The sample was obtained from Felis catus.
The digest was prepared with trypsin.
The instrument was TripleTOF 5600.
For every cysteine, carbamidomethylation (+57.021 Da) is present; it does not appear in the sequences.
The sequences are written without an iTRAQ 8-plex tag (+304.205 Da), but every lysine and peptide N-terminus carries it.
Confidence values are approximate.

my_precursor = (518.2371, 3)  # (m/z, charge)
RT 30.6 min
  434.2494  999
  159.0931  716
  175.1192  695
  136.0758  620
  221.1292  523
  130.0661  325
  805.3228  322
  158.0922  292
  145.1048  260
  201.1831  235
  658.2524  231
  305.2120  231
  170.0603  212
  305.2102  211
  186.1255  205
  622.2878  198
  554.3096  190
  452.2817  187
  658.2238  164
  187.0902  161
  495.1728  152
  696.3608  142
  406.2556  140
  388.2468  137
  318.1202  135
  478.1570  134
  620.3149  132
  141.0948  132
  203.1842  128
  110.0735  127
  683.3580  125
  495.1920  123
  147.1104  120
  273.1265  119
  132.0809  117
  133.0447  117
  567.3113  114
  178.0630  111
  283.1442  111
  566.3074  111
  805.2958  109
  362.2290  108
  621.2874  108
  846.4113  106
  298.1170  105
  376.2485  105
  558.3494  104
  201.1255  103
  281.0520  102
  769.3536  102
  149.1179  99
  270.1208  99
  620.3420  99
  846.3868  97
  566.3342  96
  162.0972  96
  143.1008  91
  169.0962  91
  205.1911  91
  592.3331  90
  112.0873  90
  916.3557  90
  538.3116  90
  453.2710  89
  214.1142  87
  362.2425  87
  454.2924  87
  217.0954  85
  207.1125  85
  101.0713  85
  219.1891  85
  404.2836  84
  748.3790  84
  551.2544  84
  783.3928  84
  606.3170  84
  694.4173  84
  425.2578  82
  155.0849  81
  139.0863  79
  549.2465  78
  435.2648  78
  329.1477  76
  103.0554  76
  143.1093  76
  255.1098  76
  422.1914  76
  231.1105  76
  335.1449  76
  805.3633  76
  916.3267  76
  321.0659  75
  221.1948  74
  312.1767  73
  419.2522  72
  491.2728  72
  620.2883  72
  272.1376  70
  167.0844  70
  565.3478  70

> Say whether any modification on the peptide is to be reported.
None to report.

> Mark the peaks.
y_1 +R (175.1192) | y_2 +C (335.1449) | y_3 +C (495.1728) | y_4 +Y (658.2524) | y_5 +F (805.3228) | b_1 +E (434.2494) | b_2 +W (620.3420) | b_3 +Q (748.3790) | y_1-NH3 (158.0922) | y_2-NH3 (318.1202) | y_3-NH3 (478.1570) | y_6-NH3 (916.3557) | a_1 (406.2556) | a_2 (592.3331) | immonium Q (101.0713) | immonium R-NH3 (112.0873) | immonium Y (136.0758) | immonium W (159.0931) | whole tag (305.2102)

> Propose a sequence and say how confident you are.
EWQFYCCR
Posterior probability: 0.90
Other contenders: n/a

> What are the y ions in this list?
y1, y2, y3, y4 and y5.